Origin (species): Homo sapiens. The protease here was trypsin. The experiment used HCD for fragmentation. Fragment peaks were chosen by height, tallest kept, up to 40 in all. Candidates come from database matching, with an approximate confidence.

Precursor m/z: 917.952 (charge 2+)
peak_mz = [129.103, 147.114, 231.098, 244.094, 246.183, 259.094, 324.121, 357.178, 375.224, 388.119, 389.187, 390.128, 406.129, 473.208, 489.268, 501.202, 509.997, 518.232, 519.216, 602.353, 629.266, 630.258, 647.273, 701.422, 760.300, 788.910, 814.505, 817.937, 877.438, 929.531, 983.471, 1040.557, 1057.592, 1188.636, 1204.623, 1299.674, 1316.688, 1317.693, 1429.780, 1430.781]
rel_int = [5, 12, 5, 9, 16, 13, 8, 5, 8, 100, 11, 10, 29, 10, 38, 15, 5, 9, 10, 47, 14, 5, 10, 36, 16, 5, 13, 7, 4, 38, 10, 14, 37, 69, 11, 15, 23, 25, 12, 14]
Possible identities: {"EEM[Oxidation]LQMQDIVLNEVK": "firm"}
Molecular formula: C77H131N19O28S2 | Calculated mass: 1833.8852 Da | Explained intensity: 90% | Cleavages seen: 13 of 14 | Protein match: DNA polymerase beta (POLB, P06746) | Organism: Homo sapiens | Stretches of unproven order: none
What each peak is: 129.10 [y1-H2O], 147.11 [y1], 231.10 [a2], 244.09 [int QD], 246.18 [y2], 259.09 [b2], 357.18 [int QDI], 375.22 [y3], 388.12 [b3-H2O], 389.19 [int M[Oxidation]LQ], 406.13 [b3], 489.27 [y4], 501.20 [b4-H2O], 518.23 [int EM[Oxidation]LQ], 519.22 [b4], 602.35 [y5], 629.27 [b5-H2O], 647.27 [b5], 701.42 [y6], 760.30 [b6-H2O], 788.91 [y13(2+)], 814.51 [y7], 929.53 [y8], 1040.56 [y9-NH3], 1057.59 [y9], 1188.64 [y10], 1299.67 [y11-NH3], 1316.69 [y11], 1317.69 [y11 iso1], 1429.78 [y12], 1430.78 [y12 iso1]